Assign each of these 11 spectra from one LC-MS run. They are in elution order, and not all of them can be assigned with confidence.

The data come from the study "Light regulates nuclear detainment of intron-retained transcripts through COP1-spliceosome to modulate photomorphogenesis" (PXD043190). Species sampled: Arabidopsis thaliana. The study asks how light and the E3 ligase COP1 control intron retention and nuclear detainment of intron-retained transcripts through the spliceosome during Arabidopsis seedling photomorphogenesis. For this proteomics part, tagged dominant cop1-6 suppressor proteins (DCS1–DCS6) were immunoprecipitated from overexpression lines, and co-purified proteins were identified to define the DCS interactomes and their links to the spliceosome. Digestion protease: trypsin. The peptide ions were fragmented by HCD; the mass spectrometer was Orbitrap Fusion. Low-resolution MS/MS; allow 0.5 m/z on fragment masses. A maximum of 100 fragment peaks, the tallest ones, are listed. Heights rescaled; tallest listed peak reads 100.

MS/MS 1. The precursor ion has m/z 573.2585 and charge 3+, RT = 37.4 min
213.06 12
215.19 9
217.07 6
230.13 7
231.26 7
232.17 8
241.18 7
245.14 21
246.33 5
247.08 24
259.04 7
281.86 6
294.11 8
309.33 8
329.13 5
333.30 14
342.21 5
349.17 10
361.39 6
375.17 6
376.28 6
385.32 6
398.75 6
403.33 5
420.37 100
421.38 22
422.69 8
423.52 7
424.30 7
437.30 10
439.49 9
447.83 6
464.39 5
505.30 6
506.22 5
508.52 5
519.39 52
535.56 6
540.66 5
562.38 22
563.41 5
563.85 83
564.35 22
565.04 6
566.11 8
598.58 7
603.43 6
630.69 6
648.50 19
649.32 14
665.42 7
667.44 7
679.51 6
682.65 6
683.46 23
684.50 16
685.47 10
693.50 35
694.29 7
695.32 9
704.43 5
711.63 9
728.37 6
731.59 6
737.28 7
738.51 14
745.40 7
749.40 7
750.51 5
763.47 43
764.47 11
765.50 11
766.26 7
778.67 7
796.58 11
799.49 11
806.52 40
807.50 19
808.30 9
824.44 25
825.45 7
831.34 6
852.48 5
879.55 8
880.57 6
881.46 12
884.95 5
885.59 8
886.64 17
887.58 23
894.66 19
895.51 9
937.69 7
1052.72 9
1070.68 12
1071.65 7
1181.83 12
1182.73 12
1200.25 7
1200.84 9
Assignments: 333.30 is y3 +GTR; 420.37 is y4 +S; 519.39 is y5 +V; 648.50 is y6 +E; 763.47 is y7 +N(+0.98); 894.66 is y8 +M; 447.83 is y8²⁺; 598.58 is y11²⁺ +GML; 824.44 is b8; 1070.68 is b10 +MN(+0.98); 693.50 is b13²⁺ +EVS; 403.33 is y4-NH3; 505.30 is b5-H2O; 562.38 is b6-H2O; 806.52 is b8-H2O; 421.38 is y4 isotope; 764.47 is y7 isotope; 807.50 is b8-H2O isotope; 825.45 is b8 isotope; 895.51 is y8 isotope; 1071.65 is b10 isotope
Proposed peptides:
1. EGAQHGMLMN(+0.98)EVSGTR (confidence 98%)
Modifications: deamidation on N10 | Measured neutral mass: 1716.754 Da | Order not fixed by the main ion series: E1-H5, G6-L8, G14-R16

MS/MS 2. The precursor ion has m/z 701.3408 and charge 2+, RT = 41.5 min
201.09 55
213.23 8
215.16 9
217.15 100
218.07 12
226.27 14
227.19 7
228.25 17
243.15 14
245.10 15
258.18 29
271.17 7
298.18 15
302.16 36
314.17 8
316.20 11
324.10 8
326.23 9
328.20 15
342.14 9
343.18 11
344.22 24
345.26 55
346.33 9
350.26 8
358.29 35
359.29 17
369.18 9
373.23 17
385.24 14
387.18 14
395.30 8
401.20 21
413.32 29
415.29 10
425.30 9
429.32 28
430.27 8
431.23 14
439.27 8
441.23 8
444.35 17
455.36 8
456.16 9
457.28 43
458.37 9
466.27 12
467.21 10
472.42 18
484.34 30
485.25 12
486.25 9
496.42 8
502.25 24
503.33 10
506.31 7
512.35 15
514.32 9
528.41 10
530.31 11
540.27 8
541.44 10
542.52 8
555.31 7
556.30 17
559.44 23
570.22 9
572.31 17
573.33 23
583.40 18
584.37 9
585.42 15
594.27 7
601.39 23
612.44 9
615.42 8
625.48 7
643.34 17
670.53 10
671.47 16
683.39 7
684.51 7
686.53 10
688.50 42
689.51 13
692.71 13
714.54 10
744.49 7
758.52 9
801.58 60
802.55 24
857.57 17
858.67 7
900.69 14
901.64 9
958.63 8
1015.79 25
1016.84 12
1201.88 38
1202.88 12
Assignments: 217.15 is y2 +PT; 345.26 is y3 +K; 444.35 is y4 +V; 559.44 is y5 +D; 688.50 is y6 +E; 801.58 is y7 +I; 900.69 is y8 +V; 1015.79 is y9 +D; 1201.88 is y11 +GE; 201.09 is b2 +AE; 258.18 is b3 +G; 387.18 is b4 +E; 502.25 is b5 +D; 601.39 is b6 +V; 714.54 is b7 +I; 541.44 is y5-H2O; 671.47 is y6-NH3; 369.18 is b4-H2O; 484.34 is b5-H2O; 583.40 is b6-H2O; 692.71 is precursor-H2O²⁺; 485.25 is b5-H2O isotope; 503.33 is b5 isotope; 584.37 is b6-H2O isotope; 689.51 is y6 isotope; 802.55 is y7 isotope; 901.64 is y8 isotope; 1016.84 is y9 isotope; 1202.88 is y11 isotope
Proposed peptides:
1. AEGEDVIEDVKPT (confidence 99%)
Modifications: none | Protein match: Coatomer subunit delta (At5g05010, Q93Y22) | Measured neutral mass: 1400.667 Da | Order not fixed by the main ion series: A1-E2, P12-T13

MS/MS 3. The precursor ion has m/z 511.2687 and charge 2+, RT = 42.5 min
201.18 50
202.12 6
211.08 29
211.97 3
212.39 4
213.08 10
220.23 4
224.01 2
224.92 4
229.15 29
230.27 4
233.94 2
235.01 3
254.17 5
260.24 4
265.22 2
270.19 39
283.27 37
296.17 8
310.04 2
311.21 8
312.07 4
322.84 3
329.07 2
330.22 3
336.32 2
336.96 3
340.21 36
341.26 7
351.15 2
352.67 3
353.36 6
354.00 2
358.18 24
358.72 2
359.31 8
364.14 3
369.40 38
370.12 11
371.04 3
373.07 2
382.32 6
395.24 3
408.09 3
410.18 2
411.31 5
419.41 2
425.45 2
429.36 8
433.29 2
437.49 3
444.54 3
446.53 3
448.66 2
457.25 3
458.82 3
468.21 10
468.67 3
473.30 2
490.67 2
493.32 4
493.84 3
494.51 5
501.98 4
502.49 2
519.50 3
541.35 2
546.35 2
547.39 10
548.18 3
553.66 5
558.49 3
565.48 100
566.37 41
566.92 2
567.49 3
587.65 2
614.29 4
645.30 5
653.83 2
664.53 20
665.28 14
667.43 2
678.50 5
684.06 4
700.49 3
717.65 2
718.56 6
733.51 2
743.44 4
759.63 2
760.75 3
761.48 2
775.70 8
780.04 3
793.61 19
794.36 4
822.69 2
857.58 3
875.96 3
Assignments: 213.08 is y2 +GH; 270.19 is y3 +G; 369.40 is y4 +V; 468.21 is y5 +V; 565.48 is y6 +P; 283.27 is y6²⁺; 664.53 is y7 +V; 793.61 is y8 +E; 229.15 is b2 +EV; 358.18 is b3 +E; 457.25 is b4 +V; 547.39 is y6-H2O; 211.08 is b2-H2O; 340.21 is b3-H2O; 201.18 is a2; 330.22 is a3; 429.36 is a4; 566.37 is y6 isotope
Proposed peptides:
1. EVEVPVVGGH (confidence 99%)
Modifications: none | Measured neutral mass: 1020.523 Da | Order not fixed by the main ion series: E1-V2, G9-H10

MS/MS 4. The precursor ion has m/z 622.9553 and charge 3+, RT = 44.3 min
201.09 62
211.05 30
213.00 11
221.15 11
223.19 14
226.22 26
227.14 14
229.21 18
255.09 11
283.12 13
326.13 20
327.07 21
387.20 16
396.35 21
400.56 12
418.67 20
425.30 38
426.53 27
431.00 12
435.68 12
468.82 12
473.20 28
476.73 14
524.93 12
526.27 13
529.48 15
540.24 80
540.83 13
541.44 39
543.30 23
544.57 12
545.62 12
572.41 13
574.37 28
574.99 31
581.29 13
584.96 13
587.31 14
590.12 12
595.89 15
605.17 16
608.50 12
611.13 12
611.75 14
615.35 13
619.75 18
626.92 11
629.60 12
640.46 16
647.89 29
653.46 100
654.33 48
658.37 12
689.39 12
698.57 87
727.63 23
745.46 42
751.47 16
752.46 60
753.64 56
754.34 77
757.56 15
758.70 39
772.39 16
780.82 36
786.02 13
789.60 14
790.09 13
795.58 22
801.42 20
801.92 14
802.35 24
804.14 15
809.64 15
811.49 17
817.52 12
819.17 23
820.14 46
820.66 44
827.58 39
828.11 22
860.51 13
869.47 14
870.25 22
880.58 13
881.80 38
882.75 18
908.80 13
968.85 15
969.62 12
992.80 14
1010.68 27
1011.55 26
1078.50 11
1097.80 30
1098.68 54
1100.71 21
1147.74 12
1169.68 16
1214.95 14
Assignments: 425.30 is y3 +YSR; 540.24 is y4 +N(+0.98); 653.46 is y5 +I; 752.46 is y6 +V; 1010.68 is y8 +EE; 1147.74 is y9 +H; 647.89 is y10²⁺ +F; 698.57 is y11²⁺ +T; 820.14 is y13²⁺ +DQ; 869.47 is y14²⁺ +V; 229.21 is b2 +EV; 201.09 is a2; 654.33 is y5 isotope
Proposed peptides:
1. EVDQTFHEEVIN(+0.98)YSR (confidence 99%)
Modifications: deamidation on N12 | Measured neutral mass: 1865.844 Da | Order not fixed by the main ion series: D3-Q4, Y13-R15

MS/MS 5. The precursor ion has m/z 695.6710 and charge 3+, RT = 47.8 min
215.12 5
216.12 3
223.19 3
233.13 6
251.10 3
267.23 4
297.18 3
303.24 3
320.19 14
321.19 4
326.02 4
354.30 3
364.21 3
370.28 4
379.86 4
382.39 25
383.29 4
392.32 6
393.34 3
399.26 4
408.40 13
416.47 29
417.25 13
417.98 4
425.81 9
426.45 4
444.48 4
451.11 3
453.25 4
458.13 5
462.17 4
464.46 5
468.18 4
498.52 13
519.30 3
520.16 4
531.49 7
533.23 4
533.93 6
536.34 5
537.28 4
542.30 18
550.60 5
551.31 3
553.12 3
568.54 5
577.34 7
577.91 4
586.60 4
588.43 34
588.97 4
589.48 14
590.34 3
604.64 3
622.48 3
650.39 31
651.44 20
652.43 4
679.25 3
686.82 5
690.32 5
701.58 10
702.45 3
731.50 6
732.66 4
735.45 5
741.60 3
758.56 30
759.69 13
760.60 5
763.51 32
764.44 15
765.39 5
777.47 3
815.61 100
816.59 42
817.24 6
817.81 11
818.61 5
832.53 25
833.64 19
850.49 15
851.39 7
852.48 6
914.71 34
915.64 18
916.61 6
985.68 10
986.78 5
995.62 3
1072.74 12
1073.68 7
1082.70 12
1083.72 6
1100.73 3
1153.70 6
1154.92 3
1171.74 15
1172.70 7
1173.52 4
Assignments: 416.47 is y3 +QIR; 531.49 is y4 +D; 588.43 is y5 +G; 701.58 is y6 +L; 758.56 is y7 +G; 815.61 is y8 +G; 408.40 is y8²⁺; 914.71 is y9 +V; 985.68 is y10 +A; 1072.74 is y11 +S; 267.23 is b2 +HE; 536.34 is b5 +DPG; 650.39 is b6 +N; 763.51 is b7 +I; 850.49 is b8 +S; 425.81 is b8²⁺; 1171.74 is b11 +YSA; 832.53 is b8-H2O; 995.62 is b9-H2O; 1082.70 is b10-H2O; 354.30 is a3; 382.39 is b3 or b7²⁺; 702.45 is y6 isotope; 759.69 is y7 isotope; 764.44 is b7 isotope; 816.59 is y8 isotope; 851.39 is b8 isotope; 915.64 is y9 isotope; 986.78 is y10 isotope; 1073.68 is y11 isotope; 1083.72 is b10-H2O isotope; 1172.70 is b11 isotope
Proposed peptides:
1. HEDPGNISYSAVGGLGDQIR (confidence 99%)
Modifications: none | Measured neutral mass: 2083.991 Da | Order not fixed by the main ion series: H1-E2, D3-G5, Q18-R20

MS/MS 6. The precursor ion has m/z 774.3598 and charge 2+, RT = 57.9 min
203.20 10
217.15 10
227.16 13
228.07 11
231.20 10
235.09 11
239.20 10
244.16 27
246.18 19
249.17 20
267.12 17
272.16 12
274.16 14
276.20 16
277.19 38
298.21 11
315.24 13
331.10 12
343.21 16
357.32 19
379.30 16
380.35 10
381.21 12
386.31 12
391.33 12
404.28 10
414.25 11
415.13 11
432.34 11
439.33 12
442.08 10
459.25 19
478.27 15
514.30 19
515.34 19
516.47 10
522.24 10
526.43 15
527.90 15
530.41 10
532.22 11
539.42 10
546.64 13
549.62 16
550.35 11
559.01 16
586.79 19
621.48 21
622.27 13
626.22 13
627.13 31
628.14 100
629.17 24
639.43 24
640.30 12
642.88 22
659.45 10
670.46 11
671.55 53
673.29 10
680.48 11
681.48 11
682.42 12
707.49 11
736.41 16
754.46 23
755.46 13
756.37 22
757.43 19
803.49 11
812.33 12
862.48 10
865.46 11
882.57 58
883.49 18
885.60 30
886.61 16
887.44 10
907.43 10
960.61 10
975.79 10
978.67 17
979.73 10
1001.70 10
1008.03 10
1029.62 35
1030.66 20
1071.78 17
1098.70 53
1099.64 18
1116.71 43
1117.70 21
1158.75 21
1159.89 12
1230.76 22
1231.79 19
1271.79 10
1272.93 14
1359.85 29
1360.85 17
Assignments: 246.18 is y3 +GVA; 432.34 is y4 +W; 267.12 is b2 +HE; 439.33 is b4 +TA; 526.43 is b5 +S; 639.43 is b6 +I; 754.46 is b7 +D; 882.57 is b8 +Q; 1029.62 is b9 +F; 1116.71 is b10 +S; 249.17 is b2-H2O; 621.48 is b6-H2O; 736.41 is b7-H2O; 1098.70 is b10-H2O; 671.55 is b12-H2O²⁺; 239.20 is a2; 640.30 is b6 isotope; 755.46 is b7 isotope; 883.49 is b8 isotope; 1030.66 is b9 isotope; 1117.70 is b10 isotope
Proposed peptides:
1. HETASIDQFSWGVA (confidence 99%)
Modifications: none | Measured neutral mass: 1546.705 Da | Order not fixed by the main ion series: H1-E2, T3-A4, G12-A14

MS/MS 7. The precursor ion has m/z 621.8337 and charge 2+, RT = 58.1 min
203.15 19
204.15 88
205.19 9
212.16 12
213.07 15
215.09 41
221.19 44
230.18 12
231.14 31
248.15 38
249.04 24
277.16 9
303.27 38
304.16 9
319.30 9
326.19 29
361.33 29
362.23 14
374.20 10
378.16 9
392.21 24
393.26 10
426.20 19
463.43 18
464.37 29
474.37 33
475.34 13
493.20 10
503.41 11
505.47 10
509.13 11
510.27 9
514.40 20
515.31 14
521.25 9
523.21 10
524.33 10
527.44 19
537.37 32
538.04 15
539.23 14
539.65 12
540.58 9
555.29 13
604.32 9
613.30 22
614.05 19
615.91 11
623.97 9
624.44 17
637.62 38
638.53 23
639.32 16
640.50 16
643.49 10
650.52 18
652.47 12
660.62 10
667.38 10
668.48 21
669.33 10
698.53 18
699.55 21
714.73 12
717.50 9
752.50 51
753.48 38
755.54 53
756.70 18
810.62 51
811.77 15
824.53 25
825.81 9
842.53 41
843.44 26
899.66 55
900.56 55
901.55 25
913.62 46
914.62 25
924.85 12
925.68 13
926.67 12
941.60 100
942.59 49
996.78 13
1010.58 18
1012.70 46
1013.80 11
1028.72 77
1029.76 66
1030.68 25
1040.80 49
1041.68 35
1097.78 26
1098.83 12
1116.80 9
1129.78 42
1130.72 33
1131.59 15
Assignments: 248.15 is y2 +TK; 361.33 is y3 +I; 474.37 is y4 +L; 637.62 is y5 +Y; 752.50 is y6 +D; 899.66 is y7 +F; 1028.72 is y8 +E; 1129.78 is y9 +T; 215.09 is b2 +LT; 326.19 is b3-H2O; 463.43 is a4; 475.34 is y4 isotope; 1130.72 is y9 isotope
Proposed peptides:
1. LTEFDYLITK (confidence 99%)
Modifications: none | Measured neutral mass: 1241.653 Da | Order not fixed by the main ion series: T9-K10

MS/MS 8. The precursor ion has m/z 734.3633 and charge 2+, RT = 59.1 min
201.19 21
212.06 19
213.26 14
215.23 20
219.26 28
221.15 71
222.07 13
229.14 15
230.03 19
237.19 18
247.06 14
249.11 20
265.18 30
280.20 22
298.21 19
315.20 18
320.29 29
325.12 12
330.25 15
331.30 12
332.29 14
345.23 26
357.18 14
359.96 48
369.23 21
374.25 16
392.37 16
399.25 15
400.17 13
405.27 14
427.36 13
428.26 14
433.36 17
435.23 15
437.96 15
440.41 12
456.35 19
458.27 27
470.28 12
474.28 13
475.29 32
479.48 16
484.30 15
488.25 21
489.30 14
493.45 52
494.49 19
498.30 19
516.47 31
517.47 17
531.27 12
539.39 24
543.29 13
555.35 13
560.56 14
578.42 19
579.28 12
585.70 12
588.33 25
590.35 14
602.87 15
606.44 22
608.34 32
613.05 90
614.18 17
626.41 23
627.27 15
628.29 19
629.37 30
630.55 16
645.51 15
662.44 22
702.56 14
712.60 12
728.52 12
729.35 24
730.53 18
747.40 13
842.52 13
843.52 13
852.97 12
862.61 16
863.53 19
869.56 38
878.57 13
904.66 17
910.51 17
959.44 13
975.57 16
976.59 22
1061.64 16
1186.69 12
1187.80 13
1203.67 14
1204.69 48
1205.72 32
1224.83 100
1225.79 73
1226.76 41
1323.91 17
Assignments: -
Proposed peptides: none found
Measured neutral mass: 1466.712 Da

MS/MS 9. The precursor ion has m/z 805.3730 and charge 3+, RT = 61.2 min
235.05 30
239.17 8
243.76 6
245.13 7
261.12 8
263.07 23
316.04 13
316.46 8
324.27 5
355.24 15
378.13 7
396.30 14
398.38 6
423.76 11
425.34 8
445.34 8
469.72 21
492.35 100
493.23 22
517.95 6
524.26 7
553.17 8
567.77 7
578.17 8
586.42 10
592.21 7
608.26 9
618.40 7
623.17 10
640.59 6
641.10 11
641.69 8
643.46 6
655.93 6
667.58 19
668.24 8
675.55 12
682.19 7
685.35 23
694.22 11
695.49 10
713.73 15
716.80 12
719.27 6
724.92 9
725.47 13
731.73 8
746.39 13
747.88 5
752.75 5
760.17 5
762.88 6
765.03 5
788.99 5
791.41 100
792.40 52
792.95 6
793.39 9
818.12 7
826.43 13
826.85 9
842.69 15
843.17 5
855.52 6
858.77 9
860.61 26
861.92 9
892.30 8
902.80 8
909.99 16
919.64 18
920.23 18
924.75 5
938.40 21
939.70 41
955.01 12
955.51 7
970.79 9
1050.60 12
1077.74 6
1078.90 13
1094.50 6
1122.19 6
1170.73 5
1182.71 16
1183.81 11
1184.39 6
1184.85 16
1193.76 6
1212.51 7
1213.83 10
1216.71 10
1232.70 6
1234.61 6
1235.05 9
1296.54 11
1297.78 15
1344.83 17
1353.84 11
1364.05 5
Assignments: 492.35 is y4; 694.22 is y6 +SD; 791.41 is y7 +P; 396.30 is y7²⁺; 938.40 is y8 +F; 1182.71 is y10 +PF; 1296.54 is y11 +N; 263.07 is b2 +YV; 578.17 is b5 +DEA; 1232.70 is b10; 245.13 is b2-H2O; 746.39 is b6-H2O; 235.05 is a2; 469.72 is y8²⁺ or y12-H2O³⁺; 493.23 is y4 isotope; 792.40 is y7 isotope; 1183.81 is y10 isotope
Proposed peptides:
1. YVDEAWPEKNPFFPSDPYGR (confidence 90%)
Modifications: none | Protein match: Glutathione S-transferase U20 (GSTU20, Q8L7C9) | Measured neutral mass: 2413.097 Da | Order not fixed by the main ion series: Y1-V2, D3-A5, W6-K9, P11-F12, S15-D16, P17-R20

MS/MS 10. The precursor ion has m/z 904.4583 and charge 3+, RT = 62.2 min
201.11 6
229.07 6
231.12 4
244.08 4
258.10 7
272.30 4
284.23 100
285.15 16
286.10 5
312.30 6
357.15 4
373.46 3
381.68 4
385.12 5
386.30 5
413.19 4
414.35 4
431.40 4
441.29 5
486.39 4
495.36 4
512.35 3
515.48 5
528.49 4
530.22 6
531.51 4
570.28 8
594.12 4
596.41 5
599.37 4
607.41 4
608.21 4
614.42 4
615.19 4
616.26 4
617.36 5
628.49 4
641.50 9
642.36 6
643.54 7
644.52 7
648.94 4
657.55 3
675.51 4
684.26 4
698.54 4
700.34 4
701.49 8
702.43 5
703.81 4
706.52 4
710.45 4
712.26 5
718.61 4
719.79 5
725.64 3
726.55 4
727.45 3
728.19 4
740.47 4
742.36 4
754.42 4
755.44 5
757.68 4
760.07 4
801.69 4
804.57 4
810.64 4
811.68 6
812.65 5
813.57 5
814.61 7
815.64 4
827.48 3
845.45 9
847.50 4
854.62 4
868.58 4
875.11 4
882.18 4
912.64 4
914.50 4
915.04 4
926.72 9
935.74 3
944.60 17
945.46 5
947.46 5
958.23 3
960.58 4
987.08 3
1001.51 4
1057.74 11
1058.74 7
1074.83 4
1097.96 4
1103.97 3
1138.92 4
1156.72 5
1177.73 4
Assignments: 284.23 is y3 +PPA; 755.44 is y8; 515.48 is b6; 644.52 is b7 +E; 701.49 is b8 +G; 845.45 is b10 +SG; 944.60 is b11 +V; 1057.74 is b12 +I; 1156.72 is b13 +V; 926.72 is b11-H2O; 945.46 is b11 isotope; 1058.74 is b12 isotope
Proposed peptides:
1. ISGVSAEGSGVIVEGSSPITEEAVATPPA (confidence 90%)
Modifications: none | Measured neutral mass: 2710.353 Da | Order not fixed by the main ion series: I1-A6, S9-G10, E14-E21, E22-T26, P27-A29

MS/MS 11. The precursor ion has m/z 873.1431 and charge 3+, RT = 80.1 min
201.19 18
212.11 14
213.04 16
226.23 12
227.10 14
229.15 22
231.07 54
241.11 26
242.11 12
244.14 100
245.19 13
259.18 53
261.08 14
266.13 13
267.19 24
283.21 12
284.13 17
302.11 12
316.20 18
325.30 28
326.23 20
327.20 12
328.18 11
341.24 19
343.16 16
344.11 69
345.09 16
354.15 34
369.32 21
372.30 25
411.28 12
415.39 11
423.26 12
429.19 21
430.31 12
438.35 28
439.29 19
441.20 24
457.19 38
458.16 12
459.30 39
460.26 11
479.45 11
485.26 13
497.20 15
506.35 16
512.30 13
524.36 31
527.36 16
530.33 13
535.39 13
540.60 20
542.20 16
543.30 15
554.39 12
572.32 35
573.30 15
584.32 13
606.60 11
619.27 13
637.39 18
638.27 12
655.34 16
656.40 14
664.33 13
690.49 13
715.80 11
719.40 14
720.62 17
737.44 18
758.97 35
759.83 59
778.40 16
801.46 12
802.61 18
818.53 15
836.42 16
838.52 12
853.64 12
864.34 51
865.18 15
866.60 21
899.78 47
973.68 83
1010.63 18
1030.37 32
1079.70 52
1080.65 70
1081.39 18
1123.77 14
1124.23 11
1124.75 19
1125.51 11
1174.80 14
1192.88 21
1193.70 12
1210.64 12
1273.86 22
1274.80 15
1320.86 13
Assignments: 244.14 is y2 +PK; 343.16 is y3 +V; 619.27 is y5 +FE; 853.64 is y7 +FS; 1079.70 is y9 +PE; 1192.88 is y10 +L; 1320.86 is y11 +K; 758.97 is y13²⁺ +PV; 864.34 is y15²⁺ +PI; 899.78 is y16²⁺ +A; 1123.77 is y20²⁺; 259.18 is b2 +EE; 372.30 is b3 +L; 459.30 is b4 +S; 818.53 is b15²⁺; 226.23 is y2-H2O; 325.30 is y3-H2O; 241.11 is b2-H2O; 231.07 is a2; 344.11 is a3; 354.15 is b3-H2O or y6²⁺; 441.20 is b4-H2O or y11³⁺; 460.26 is b4 isotope; 1193.70 is y10 isotope
Proposed peptides:
1. EELSTLFAPIPVKLPEFSFEVPK (confidence 99%)
Modifications: none | Measured neutral mass: 2616.407 Da | Order not fixed by the main ion series: T5-F7, P9-I10, P11-V12, F17-S18, F19-E20, P22-K23